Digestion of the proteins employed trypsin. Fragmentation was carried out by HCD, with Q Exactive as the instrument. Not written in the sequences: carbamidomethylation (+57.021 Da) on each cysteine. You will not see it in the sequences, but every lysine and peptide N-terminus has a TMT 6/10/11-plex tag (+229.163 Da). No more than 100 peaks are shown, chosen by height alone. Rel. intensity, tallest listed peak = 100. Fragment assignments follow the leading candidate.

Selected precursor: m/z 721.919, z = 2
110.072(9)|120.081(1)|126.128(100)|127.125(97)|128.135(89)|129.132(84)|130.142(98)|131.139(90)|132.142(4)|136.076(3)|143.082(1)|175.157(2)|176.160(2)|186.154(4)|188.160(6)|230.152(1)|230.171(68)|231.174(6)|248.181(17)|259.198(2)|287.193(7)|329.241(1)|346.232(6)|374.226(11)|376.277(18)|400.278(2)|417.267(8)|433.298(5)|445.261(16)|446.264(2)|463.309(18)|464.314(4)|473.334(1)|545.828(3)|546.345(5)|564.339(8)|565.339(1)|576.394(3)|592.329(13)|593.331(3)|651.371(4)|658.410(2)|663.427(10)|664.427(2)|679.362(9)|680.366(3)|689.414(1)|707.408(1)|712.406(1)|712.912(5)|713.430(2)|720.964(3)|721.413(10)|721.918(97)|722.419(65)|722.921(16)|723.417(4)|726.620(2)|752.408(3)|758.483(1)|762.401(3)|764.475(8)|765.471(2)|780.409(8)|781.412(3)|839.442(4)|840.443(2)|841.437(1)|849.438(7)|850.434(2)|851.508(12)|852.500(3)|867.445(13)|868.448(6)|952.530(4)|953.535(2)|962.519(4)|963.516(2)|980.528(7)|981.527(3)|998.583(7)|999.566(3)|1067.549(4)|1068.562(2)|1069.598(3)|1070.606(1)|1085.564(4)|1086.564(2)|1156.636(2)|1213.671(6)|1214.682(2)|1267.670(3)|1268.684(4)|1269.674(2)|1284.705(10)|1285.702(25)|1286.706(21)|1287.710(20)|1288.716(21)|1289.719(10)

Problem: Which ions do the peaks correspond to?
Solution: y1 (376.277); y2 (463.309); y3 (576.394); y4 (663.427); y5 (764.475); y6 (851.508); y7 (998.583); y9 (1156.636); b1 (287.193); b2 (374.226); b3 (445.261); b4 (592.329); b5 (679.362); b6 (780.409); b7 (867.445); b8 (980.528); b9 (1067.549); b6-H2O (762.401); b7-H2O (849.438); b8-H2O (962.519); a1 (259.198); a2 (346.232); a3 (417.267); a4 (564.339); a5 (651.371); a8 (952.530); precursor-H2O++ (712.912); precursor++ (721.918); imm F (120.081); intact tag (230.171); tag reporter (126.128); tag reporter (127.125); tag reporter (128.135); tag reporter (129.132); tag reporter (130.142); tag reporter (131.139); tag reporter 13C (132.142); intact tag 13C (231.174); b3 13C (446.264); y2 13C (464.314); a4 13C (565.339); b4 13C (593.331); y4 13C (664.427); b5 13C (680.366); precursor++ 13C (722.419); precursor++ 13C2 (722.921); precursor++ 13C3 (723.417); b6 13C (781.412); b7-H2O 13C (850.434); b7 13C (868.448); a8 13C (953.535); b8-H2O 13C (963.516); b8 13C (981.527); b9 13C (1068.562)

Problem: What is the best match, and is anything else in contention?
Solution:
1. GSAFSTSISK | 99%